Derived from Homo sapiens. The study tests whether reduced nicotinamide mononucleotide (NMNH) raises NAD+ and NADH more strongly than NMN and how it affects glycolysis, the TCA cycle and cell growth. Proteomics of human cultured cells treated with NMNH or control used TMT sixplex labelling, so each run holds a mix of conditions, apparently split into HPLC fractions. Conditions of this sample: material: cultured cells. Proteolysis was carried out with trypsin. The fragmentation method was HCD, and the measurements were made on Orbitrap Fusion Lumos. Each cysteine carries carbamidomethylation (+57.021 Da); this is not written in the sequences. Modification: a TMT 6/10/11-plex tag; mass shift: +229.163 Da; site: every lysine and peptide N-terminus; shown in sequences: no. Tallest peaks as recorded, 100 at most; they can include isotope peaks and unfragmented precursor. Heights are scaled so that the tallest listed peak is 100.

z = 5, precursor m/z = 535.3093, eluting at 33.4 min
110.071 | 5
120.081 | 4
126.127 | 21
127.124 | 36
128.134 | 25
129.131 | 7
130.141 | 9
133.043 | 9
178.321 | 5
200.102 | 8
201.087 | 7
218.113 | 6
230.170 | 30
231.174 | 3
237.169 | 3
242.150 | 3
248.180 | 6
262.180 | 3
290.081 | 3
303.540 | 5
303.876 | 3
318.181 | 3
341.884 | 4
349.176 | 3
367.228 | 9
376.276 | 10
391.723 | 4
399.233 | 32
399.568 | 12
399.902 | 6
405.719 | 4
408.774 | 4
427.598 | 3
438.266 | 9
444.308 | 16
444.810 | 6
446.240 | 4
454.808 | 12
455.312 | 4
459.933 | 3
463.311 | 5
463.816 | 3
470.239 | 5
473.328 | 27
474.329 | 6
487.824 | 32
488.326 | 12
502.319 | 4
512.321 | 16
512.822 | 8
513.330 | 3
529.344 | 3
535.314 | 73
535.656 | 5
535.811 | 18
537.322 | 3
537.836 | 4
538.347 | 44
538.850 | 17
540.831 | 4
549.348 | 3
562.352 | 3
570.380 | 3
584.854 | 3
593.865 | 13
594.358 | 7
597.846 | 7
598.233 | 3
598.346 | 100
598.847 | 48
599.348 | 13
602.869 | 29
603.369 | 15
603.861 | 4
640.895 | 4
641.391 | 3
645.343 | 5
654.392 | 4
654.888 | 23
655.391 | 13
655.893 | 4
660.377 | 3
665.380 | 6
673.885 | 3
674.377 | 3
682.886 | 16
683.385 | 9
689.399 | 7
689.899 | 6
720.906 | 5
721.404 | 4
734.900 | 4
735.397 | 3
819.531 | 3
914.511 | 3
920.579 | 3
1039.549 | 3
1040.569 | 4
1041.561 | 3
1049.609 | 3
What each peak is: 376.28 (y1), 473.33 (y2), 237.17 (y2++), 444.31 (y4++), 487.82 (y5++), 538.35 (y6++), 602.87 (y7++), 682.89 (y8++), 367.23 (b1), 438.27 (b2), 454.81 (b4++), 303.54 (b4+++), 512.32 (b5++), 341.88 (b5+++), 540.83 (b6++), 598.35 (b7++), 399.23 (b7+++), 654.89 (b8++), 734.90 (b9++), 529.34 (y6-H2O++), 593.87 (y7-H2O++), 594.36 (y7-NH3++), 673.89 (y8-H2O++), 674.38 (y8-NH3++), 535.31 (prec^5), 290.08 (int(CE)), 502.32 (int(SGK)), 603.37 (int(TSGK)), 645.34 (int(KN(+0.98)GD)), 110.07 (imm(H)), 133.04 (imm(C(cam))), 230.17 (cleaved tag), 126.13 (reporter), 127.12 (reporter), 128.13 (reporter), 129.13 (reporter), 130.14 (reporter), 231.17 (cleaved tag iso1), 303.88 (b4+++ iso1), 399.57 (b7+++ iso1), 399.90 (b7+++ iso2), 444.81 (y4++ iso1), 455.31 (b4++ iso1), 474.33 (y2 iso1), 488.33 (y5++ iso1), 512.82 (b5++ iso1), 538.85 (y6++ iso1), 598.85 (b7++ iso1), 599.35 (b7++ iso2), 655.39 (b8++ iso1), 655.89 (b8++ iso2), 683.39 (y8++ iso1), 735.40 (b9++ iso1)
Interpretation: HALKN(+0.98)GDICETSGKPK - 99%
Intensity explained: 80% | Bond coverage: 13 of 15 | Species: Homo sapiens | Residues the ladder does not order: L3-K4, G13-K14